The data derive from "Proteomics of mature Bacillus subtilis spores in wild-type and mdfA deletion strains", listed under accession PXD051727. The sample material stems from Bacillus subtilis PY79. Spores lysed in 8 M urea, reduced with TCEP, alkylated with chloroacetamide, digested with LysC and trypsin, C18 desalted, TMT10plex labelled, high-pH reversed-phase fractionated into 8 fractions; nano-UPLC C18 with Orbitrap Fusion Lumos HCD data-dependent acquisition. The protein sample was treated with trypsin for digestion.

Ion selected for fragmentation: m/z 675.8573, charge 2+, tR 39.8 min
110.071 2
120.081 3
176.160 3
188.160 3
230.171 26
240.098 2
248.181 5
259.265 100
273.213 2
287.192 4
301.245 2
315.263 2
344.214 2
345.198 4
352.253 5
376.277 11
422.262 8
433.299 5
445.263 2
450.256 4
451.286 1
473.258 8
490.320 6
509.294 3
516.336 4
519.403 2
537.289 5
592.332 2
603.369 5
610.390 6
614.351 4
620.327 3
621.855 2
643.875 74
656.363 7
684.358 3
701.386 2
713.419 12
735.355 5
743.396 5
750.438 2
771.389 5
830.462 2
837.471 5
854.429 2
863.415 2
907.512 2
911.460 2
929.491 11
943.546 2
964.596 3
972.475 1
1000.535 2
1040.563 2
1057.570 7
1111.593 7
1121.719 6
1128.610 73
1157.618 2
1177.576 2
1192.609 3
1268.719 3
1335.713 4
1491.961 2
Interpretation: (tmt)-GYSFSM(ox)GK(tmt) (0.90)
Precursor mass error: -4.0 ppm | Cleavages seen: 7 of 7 | Taxon: Bacillus subtilis
Annotation: 376.277 y1; 433.299 y2; 287.192 b1; 450.256 b2; 537.289 b3; 684.358 b4; 771.389 b5; 516.336 y3-64; 603.369 y4-64; 750.438 y5-64; 837.471 y6-64; 1000.535 y7-64; 854.429 b6-64; 422.262 a2; 509.294 a3; 656.363 a4; 743.396 a5; 120.081 imm F; 230.171 tag ion